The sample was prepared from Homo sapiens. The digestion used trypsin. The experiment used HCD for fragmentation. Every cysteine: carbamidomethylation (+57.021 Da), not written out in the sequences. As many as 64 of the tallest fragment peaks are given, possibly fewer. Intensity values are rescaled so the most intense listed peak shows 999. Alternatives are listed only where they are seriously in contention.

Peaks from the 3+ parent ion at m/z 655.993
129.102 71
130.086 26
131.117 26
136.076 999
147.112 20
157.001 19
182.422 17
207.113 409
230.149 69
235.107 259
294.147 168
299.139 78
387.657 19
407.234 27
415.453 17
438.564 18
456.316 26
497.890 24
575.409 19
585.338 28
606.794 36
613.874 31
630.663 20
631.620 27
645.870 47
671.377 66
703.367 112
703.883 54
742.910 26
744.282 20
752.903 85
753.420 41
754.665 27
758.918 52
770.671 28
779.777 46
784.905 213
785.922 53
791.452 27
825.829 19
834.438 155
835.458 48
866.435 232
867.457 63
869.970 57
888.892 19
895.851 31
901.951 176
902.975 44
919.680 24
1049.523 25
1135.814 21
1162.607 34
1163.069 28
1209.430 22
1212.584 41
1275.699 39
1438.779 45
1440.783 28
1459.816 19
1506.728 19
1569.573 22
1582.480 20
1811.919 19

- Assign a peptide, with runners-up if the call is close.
  YAYYDTERIGVDLIM(ox)K
How sure: 99%
Runners-up: none close

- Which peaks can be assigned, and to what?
  y1-H2O	129.102
y1-NH3	130.086
imm Y	136.076
y1	147.112
a2	207.113
y2-CH4SO	230.149
b2	235.107
y2	294.147
y3	407.234
y4-CH4SO	456.316
y11++	645.870
y12++	703.367
y13-CH4SO++	752.903
y13++	784.905
y14-CH4SO++	834.438
y14++	866.435
y15++	901.951

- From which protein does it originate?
  Eukaryotic translation initiation factor 3 subunit F (EIF3F, O00303), residues 239 to 254.

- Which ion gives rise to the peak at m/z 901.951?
  The peak at m/z 901.951 belongs to y15++, i.e. the last 15 residues (AYYDTERIGVDLIMK), charge 2+.

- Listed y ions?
  y1, y2, y3, y11, y12, y13, y14 and y15.

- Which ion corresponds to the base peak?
  Peak at m/z 136.076, assigned imm Y: the immonium ion of tyrosine.